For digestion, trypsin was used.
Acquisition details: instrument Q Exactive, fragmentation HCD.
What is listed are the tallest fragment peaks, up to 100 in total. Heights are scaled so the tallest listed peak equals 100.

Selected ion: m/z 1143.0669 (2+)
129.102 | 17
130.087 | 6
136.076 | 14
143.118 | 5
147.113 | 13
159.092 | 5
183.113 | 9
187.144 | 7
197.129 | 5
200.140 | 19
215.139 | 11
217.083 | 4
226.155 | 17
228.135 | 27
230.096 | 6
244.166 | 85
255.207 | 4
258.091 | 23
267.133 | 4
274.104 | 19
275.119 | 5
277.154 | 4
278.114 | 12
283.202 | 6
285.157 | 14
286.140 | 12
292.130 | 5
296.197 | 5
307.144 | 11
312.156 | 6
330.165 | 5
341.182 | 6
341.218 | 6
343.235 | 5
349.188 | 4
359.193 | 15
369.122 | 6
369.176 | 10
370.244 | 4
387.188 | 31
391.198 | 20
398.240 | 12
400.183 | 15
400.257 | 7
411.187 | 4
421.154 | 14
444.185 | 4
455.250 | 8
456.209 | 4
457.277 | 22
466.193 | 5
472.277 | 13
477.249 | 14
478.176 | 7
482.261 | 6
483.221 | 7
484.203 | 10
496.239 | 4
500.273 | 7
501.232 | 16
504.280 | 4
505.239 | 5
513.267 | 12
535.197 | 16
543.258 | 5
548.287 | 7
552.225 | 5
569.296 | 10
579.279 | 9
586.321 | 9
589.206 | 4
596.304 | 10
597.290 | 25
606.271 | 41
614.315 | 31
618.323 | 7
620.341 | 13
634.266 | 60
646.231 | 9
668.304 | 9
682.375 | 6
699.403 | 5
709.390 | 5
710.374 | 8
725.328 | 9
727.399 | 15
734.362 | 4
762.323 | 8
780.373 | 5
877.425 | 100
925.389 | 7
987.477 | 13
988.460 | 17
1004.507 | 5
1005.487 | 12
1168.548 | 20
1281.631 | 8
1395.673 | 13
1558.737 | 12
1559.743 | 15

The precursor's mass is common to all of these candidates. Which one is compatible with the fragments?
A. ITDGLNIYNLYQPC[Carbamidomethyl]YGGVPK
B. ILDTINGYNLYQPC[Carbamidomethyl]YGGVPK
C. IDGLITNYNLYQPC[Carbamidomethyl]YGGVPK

Best fit: A

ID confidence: firm
Fragment matches: 147.113 -> y1 | 244.166 -> y2 | 343.235 -> y3 | 400.257 -> y4 | 457.277 -> y5 | 620.341 -> y6 | 780.373 -> y7 | 877.425 -> y8 | 1005.487 -> y9 | 1168.548 -> y10 | 1281.631 -> y11 | 1395.673 -> y12 | 1558.737 -> y13 | 215.139 -> b2 | 330.165 -> b3 | 387.188 -> b4 | 500.273 -> b5 | 614.315 -> b6 | 727.399 -> b7 | 1004.507 -> b9 | 129.102 -> y1-H2O | 130.087 -> y1-NH3 | 226.155 -> y2-H2O | 988.460 -> y9-NH3 | 197.129 -> b2-H2O | 312.156 -> b3-H2O | 369.176 -> b4-H2O | 482.261 -> b5-H2O | 596.304 -> b6-H2O | 597.290 -> b6-NH3 | 709.390 -> b7-H2O | 710.374 -> b7-NH3 | 987.477 -> b9-NH3 | 187.144 -> a2 | 359.193 -> a4 | 472.277 -> a5 | 586.321 -> a6 | 699.403 -> a7 | 200.140 -> LN-CO internal | 217.083 -> TD internal | 228.135 -> LN internal | 230.096 -> PC[Carbamidomethyl]-CO internal | 258.091 -> PC[Carbamidomethyl] internal | 274.104 -> TDG internal | 277.154 -> IY internal | 278.114 -> YN internal | 285.157 -> GLN internal | 286.140 -> DGL internal | 292.130 -> YQ internal | 341.218 -> LNI internal | 391.198 -> NIY internal | 398.240 -> GLNI internal | 400.183 -> DGLN internal | 421.154 -> PC[Carbamidomethyl]Y internal | 478.176 -> PC[Carbamidomethyl]YG internal | 504.280 -> LNIY internal | 505.239 -> NIYN internal | 535.197 -> PC[Carbamidomethyl]YGG internal | 634.266 -> PC[Carbamidomethyl]YGGV internal | 136.076 -> imm(Y) | 1559.743 -> y13 M+1